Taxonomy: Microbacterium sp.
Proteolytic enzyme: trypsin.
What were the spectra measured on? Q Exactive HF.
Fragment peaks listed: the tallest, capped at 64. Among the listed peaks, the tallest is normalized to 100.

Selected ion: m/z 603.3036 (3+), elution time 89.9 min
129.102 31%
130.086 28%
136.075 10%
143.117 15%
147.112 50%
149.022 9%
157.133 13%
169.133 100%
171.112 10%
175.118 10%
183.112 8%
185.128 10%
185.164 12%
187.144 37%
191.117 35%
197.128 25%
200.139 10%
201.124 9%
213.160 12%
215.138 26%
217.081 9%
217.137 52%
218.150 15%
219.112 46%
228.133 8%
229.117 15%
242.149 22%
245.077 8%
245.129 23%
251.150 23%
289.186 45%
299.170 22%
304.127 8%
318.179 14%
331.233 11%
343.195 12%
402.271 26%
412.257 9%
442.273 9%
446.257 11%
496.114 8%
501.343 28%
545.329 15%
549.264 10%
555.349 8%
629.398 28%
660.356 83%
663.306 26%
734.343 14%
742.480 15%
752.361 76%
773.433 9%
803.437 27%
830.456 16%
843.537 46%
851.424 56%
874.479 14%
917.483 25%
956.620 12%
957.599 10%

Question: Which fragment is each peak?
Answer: 129.102: y1-H2O, 130.086: y1-NH3, 147.112: y1, 191.117: a2, 219.112: b2, 318.179: b3, 331.233: y3, 446.257: y4, 545.329: y5, 660.356: y6, 773.433: y7, 830.456: y8, 917.483: y9

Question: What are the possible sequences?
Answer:
  FAVLDETDSGLDVDALK [0.98]
Probably co-isolated: LHDDVTAVITLQVIAAK (3+), giving 218.150: y2, 251.150: b2, 289.186: y3, 402.271: y4, 629.398: y6, 742.480: y7, 851.424: b8